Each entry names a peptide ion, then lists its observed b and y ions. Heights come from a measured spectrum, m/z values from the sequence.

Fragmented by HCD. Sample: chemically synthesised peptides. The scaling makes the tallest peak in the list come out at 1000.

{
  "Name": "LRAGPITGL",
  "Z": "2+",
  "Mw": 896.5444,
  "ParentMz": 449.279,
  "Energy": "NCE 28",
  "moz": [132.102, 189.123, 248.156, 270.192, 290.171, 304.698, 341.230, 355.221, 383.732, 392.737, 398.251, 495.304, 500.308, 608.388, 709.436, 766.457, 784.468],
  "height": [397, 792, 117, 46, 350, 22, 76, 105, 65, 9, 81, 48, 16, 1000, 786, 538, 29],
  "annotation": ["y1", "y2", "b5(2+)", "b2", "y3", "b6(2+)", "b3", "b7(2+)", "b8(2+)", "y8(2+)", "b4", "b5", "y5", "b6", "b7", "b8", "y8"]
}

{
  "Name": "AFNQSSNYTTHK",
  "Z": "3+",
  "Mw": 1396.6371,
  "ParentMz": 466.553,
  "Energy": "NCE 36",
  "moz": [147.113, 219.113, 284.172, 333.156, 385.219, 486.267, 649.330, 763.373, 850.405, 937.437],
  "height": [344, 298, 1000, 117, 678, 729, 511, 264, 430, 691],
  "annotation": ["y1", "b2", "y2", "b3", "y3", "y4", "y5", "y6", "y7", "y8"]
}

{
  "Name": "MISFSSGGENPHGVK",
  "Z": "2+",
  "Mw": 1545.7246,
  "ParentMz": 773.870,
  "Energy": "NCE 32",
  "moz": [147.113, 245.132, 246.181, 303.203, 332.164, 440.262, 447.725, 479.232, 491.241, 534.757, 537.314, 608.291, 651.357, 651.807, 708.349, 780.400, 837.421, 894.443, 981.475, 1010.425, 1068.507, 1215.575, 1244.536, 1302.607, 1400.626, 1415.691],
  "height": [194, 695, 41, 245, 417, 128, 31, 38, 76, 169, 547, 113, 172, 233, 56, 69, 202, 567, 722, 22, 1000, 322, 35, 891, 25, 34],
  "annotation": ["y1", "b2", "y2", "y3", "b3", "y4", "y9(2+)", "b4", "y10(2+)", "y11(2+)", "y5", "y12(2+)", "y6", "y13(2+)", "y14(2+)", "y7", "y8", "y9", "y10", "b10", "y11", "y12", "b12", "y13", "b14", "y14"]
}

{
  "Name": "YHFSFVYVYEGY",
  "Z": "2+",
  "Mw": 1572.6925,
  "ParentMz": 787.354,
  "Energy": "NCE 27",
  "moz": [182.081, 239.103, 368.145, 448.198, 522.253, 531.209, 682.298, 781.367, 944.430, 1043.499, 1206.562, 1335.604, 1392.626],
  "height": [312, 369, 147, 112, 157, 174, 111, 534, 554, 1000, 244, 211, 122],
  "annotation": ["y1", "y2", "y3", "b3", "b8(2+)", "y4", "b5", "b6", "b7", "b8", "b9", "b10", "b11"]
}

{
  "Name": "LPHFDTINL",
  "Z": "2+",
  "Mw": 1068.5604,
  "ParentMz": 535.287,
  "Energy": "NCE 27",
  "moz": [132.102, 246.145, 348.203, 356.177, 412.719, 469.740, 495.271, 610.298, 711.346, 824.430, 938.473, 956.484],
  "height": [552, 971, 34, 49, 55, 208, 59, 72, 704, 1000, 844, 43],
  "annotation": ["y1", "y2", "b3", "b6(2+)", "b7(2+)", "b8(2+)", "b4", "b5", "b6", "b7", "b8", "y8"]
}

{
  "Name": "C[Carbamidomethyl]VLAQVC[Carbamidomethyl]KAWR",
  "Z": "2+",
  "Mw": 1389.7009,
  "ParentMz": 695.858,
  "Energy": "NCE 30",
  "moz": [175.119, 260.106, 373.190, 432.235, 444.228, 509.766, 566.308, 671.354, 720.361, 819.429, 947.488, 1018.525, 1131.609],
  "height": [417, 1000, 504, 121, 96, 308, 593, 101, 305, 423, 513, 820, 845],
  "annotation": ["y1", "b2", "b3", "y3", "b4", "y8(2+)", "y9(2+)", "b6", "y5", "y6", "y7", "y8", "y9"]
}